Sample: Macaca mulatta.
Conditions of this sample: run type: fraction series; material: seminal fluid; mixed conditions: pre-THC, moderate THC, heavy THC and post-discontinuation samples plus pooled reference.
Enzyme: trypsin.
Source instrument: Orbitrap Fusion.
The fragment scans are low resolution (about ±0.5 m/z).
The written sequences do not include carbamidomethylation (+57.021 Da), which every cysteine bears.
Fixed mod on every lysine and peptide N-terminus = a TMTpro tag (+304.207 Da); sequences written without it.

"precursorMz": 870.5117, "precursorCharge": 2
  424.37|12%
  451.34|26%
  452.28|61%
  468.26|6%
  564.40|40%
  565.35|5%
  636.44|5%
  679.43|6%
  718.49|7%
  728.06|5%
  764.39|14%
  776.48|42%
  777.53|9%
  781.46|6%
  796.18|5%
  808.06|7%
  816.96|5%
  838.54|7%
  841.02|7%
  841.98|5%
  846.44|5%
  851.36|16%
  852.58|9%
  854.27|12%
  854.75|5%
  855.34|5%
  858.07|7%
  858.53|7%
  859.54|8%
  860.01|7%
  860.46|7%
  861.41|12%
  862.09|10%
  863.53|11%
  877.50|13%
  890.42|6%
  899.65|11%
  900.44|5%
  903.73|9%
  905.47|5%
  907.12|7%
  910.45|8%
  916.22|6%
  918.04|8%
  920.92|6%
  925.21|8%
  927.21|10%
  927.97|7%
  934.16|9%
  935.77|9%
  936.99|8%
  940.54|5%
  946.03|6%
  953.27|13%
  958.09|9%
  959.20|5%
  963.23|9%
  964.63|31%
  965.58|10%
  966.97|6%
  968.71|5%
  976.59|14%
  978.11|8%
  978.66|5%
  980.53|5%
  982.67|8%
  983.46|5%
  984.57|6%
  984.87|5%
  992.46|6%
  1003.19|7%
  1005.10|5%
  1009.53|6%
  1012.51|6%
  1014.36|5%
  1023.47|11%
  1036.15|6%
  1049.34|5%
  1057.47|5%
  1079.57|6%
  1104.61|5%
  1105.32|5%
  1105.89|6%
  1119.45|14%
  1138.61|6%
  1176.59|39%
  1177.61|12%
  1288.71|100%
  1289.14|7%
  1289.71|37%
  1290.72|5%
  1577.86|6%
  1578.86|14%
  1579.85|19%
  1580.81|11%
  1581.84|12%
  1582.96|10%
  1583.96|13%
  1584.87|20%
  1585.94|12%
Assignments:
  451.34 y1
  564.40 y2
  679.43 y3
  776.48 y4
  863.53 y5
  976.59 y6
  1104.61 y7
  1288.71 y9
  452.28 b1
  636.44 b3
  764.39 b4
  877.50 b5
  964.63 b6
  1176.59 b8
  846.44 y5-NH3
  859.54 b5-H2O
  424.37 a1
  861.41 prec-H2O++
  565.35 y2 M+1
  777.53 y4 M+1
  965.58 b6 M+1
  1177.61 b8 M+1
Likeliest peptide: FPSQLSPDLK 99%
Modified residues: only the fixed ones | Formula: C68[13C]14H132N14[15N]4O22 | Calculated monoisotopic mass: 1739.0115 Da | Mass error: -1.5 ppm | Bonds covered: 8 of 9 | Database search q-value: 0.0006 | Organism: Macaca mulatta